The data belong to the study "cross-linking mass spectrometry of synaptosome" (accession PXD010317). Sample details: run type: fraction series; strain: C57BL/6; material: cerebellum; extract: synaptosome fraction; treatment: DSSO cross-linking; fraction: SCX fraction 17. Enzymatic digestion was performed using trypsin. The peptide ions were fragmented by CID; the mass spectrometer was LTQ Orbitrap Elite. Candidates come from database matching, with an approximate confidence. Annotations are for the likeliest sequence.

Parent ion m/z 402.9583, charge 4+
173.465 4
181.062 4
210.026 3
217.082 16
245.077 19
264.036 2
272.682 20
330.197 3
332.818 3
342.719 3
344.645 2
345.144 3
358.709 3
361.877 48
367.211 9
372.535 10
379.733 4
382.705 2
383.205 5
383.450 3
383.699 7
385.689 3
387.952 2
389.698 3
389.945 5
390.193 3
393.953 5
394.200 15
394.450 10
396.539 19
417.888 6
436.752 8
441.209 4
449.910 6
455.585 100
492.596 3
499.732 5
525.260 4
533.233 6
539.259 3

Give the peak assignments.
y4 2+ at 272.682 | y5 2+ at 330.197 | y6 2+ at 379.733 | y7 2+ at 436.752 | y10 3+ at 417.888 | y11 3+ at 455.585 | b2 at 245.077 | b9 2+ at 533.233 | a2 at 217.082

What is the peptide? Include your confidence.
DELHNQNVDLQRK 0.98

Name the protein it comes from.
Dixin (Dixdc1, Q80Y83), residues 426 to 438.

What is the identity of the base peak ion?
That's y11 3+ at m/z 455.585, in other words the last 11 residues (LHNQNVDLQRK), charge 3+.

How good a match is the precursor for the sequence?
The calculated m/z equals 402.9577; accordingly, the error equals +1.6 ppm.

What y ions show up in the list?
y4, y5, y6, y7, y10 and y11.